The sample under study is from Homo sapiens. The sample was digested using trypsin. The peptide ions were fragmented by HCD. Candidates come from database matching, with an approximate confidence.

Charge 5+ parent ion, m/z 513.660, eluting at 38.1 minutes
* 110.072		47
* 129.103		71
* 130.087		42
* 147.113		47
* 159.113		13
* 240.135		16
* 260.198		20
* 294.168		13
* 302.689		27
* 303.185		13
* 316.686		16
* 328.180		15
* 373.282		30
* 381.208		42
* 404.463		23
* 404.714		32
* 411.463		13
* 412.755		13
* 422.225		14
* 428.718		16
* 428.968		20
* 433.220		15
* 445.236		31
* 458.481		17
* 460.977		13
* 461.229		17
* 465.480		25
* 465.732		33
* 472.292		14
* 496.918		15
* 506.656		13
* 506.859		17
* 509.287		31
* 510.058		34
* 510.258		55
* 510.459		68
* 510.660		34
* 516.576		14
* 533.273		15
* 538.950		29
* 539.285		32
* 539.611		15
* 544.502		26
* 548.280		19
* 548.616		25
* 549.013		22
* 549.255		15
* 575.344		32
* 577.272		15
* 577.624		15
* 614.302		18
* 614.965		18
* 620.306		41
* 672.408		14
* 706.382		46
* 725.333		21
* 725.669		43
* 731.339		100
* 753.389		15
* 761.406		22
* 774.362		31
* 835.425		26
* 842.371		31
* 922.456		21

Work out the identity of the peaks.
147.11 y1 +K, 260.20 y2 +L, 373.28 y3 +L, 575.34 y5 +SD, 706.38 y6 +M, 835.43 y7 +E, 922.46 y8 +S, 774.36 y13^2+, 516.58 y13^3+, 294.17 b2 +HR, 422.23 b3 +Q, 316.69 b5^2+ +PL, 761.41 b6 +Q[+0.9840], 381.21 b6^2+, 445.24 b7^2+ +Q, 509.29 b8^2+ +K, 753.39 b12^2+, 548.28 b13^3+ +H, 620.31 b15^3+ +SE, 731.34 b18^3+ +MSD, 129.10 y1-H2O, 130.09 y1-NH3, 510.06 prec-H2O^5+, 510.26 prec-NH3^5+, 110.07 immonium H, 510.46 prec-NH3^5+ M+1, 510.66 prec-NH3^5+ M+2, 548.62 b13^3+ M+1

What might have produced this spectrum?
HRQPLQ[+0.9840]QKPYNNHSEMSDLLK (0.95)

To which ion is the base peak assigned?
Ion: b18^3+. m/z: 731.339. Corresponds to the first 18 residues (HRQPLQQKPYNNHSEMSD), charge 3+.

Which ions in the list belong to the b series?
b2, b3, b5, b6, b7, b8, b12, b13, b15 and b18.

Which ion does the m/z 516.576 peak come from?
m/z 516.576 is labelled y13^3+, which refers to the last 13 residues (PYNNHSEMSDLLK), charge 3+.

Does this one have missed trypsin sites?
Missed after R2; count 1.